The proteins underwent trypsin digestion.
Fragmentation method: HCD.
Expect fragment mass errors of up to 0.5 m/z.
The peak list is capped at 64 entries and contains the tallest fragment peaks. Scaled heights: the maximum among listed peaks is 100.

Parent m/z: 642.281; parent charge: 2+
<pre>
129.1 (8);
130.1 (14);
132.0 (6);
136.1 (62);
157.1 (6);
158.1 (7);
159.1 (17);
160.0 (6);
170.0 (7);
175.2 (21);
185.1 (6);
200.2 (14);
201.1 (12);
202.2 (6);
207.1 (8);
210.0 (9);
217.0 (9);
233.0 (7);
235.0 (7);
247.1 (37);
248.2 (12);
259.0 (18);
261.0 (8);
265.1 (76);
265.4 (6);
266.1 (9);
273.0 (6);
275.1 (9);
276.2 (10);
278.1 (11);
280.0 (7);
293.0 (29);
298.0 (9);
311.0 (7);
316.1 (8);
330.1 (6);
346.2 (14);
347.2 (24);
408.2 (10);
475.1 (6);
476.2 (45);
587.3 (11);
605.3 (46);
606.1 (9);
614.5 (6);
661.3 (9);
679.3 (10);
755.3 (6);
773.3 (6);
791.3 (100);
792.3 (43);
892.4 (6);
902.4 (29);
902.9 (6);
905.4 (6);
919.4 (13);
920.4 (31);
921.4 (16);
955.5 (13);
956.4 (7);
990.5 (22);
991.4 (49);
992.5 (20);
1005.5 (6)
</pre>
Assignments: [(136.1, "immonium Y"), (157.1, "y1-H2O"), (158.1, "y1-NH3"), (159.1, "immonium W"), (175.2, "y1"), (259.0, "y2-NH3"), (265.1, "a2"), (275.1, "b2-H2O"), (276.2, "y2"), (293.0, "b2"), (330.1, "y3-NH3"), (346.2, "b3-H2O"), (347.2, "y3"), (475.1, "b4-H2O"), (476.2, "y4"), (587.3, "y5-H2O"), (605.3, "y5"), (679.3, "b5"), (773.3, "y6-H2O"), (791.3, "y6"), (792.3, "y6 M+1"), (902.4, "y7-H2O"), (920.4, "y7"), (921.4, "y7 M+1"), (990.5, "b8-H2O"), (991.4, "y8"), (992.5, "y8 M+1")]
Suggested sequence: EYAQ(+0.98)WEEATR [0.99]
Elemental formula: C56H78N14O21
Calculated mass: 1282.5466 Da
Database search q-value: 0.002
Measured neutral mass: 1282.547 Da
Stretches of unproven order: E1-Y2